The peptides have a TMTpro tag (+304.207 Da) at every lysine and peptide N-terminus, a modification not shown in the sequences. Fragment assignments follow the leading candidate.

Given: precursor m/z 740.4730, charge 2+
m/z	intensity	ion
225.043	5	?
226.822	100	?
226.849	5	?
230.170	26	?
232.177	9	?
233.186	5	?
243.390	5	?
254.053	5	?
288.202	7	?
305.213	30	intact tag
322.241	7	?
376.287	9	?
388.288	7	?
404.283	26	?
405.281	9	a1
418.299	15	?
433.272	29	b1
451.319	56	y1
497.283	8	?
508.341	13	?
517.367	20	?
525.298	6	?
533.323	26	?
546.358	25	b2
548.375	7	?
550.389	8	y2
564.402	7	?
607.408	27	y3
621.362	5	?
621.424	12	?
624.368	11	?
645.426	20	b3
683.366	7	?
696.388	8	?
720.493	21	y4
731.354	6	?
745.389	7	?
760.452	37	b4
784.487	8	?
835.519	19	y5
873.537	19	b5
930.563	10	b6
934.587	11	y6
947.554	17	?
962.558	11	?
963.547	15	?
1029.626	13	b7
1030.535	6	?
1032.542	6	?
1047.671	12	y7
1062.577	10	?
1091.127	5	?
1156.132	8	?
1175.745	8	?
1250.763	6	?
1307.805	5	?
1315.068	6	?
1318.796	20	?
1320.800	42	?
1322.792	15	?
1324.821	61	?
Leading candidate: QLVDLGVK, 99%
PTMs: only the fixed ones
Calculated monoisotopic mass: 1478.9318 Da
Error: -0.2 ppm
Matched intensity: 36%
Bond coverage: 7 of 7
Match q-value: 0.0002
Order taken from the database: none

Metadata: enzyme=trypsin. The mass spectrometer was Orbitrap Fusion Lumos.